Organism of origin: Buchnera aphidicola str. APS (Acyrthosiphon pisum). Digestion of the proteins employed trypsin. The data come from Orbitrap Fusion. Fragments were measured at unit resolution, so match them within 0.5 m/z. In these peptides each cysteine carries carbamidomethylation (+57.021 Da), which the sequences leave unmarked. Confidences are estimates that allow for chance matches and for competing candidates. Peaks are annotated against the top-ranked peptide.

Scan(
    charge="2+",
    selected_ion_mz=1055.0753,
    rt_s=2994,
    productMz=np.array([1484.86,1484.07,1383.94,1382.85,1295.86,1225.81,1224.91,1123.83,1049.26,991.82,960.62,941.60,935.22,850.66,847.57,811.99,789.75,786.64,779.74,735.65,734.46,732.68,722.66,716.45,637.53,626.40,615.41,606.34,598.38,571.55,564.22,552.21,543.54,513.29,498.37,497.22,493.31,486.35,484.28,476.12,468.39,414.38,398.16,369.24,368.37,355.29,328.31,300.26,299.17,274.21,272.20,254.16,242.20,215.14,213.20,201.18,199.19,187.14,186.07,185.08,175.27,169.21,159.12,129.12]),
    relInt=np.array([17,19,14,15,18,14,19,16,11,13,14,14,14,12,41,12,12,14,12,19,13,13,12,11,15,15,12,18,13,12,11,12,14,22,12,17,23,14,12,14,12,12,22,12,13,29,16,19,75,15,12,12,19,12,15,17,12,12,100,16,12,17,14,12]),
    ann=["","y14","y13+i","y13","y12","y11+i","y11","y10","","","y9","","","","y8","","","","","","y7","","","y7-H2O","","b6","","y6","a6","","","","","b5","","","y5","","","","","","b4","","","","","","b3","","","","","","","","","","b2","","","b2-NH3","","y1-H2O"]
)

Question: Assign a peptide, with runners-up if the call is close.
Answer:
* GQIVDITSATYILQLSGTTK [99%]

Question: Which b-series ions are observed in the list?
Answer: b2, b3, b4, b5 and b6.

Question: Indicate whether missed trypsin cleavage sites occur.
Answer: The peptide contains none.

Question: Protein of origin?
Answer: Acetolactate synthase small subunit (ilvH, P57320), residues 110 to 129.

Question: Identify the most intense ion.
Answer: The peak at m/z 186.07 comes from b2, that is, the first 2 residues (GQ), charge 1+.